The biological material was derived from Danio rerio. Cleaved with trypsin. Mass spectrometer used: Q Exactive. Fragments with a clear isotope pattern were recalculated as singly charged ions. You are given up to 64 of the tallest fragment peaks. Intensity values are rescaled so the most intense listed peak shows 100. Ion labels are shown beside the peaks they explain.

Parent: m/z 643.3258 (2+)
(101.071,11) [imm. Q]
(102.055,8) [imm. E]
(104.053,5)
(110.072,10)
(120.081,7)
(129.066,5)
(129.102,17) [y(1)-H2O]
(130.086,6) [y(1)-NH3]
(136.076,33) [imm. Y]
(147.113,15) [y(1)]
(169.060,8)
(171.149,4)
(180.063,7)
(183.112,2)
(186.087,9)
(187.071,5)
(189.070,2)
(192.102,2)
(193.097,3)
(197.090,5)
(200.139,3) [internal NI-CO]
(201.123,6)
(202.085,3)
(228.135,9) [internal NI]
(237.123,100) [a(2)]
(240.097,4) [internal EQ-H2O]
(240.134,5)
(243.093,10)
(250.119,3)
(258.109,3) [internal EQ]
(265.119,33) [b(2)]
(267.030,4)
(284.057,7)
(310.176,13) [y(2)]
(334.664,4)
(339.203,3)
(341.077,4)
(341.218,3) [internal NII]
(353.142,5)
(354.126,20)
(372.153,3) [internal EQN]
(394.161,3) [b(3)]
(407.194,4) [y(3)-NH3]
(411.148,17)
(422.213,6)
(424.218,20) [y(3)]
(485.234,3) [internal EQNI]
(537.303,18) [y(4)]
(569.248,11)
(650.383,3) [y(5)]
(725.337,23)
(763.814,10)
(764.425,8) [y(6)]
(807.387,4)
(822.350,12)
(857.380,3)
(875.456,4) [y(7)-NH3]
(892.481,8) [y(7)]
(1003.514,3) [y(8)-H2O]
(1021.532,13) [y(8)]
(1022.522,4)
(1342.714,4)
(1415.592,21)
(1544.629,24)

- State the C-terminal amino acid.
  Lysine, K.

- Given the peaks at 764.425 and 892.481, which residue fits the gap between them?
  Gap of 128.056 observed, consistent with residue mass 128.059 for glutamine (Q).

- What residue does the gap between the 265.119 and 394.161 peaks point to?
  Gap of 129.042 observed, consistent with residue mass 129.043 for glutamate (E).

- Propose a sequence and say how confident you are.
  TYEQNIINYK
Match confidence: 99%

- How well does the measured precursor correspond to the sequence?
  By calculation the m/z is 643.3248, which means an error of +1.6 ppm.

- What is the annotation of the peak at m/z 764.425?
  The ion at m/z 764.425 is y(6), corresponding to the last 6 residues (NIINYK), charge 1+.

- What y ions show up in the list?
  y1, y2, y3, y4, y5, y6, y7 and y8.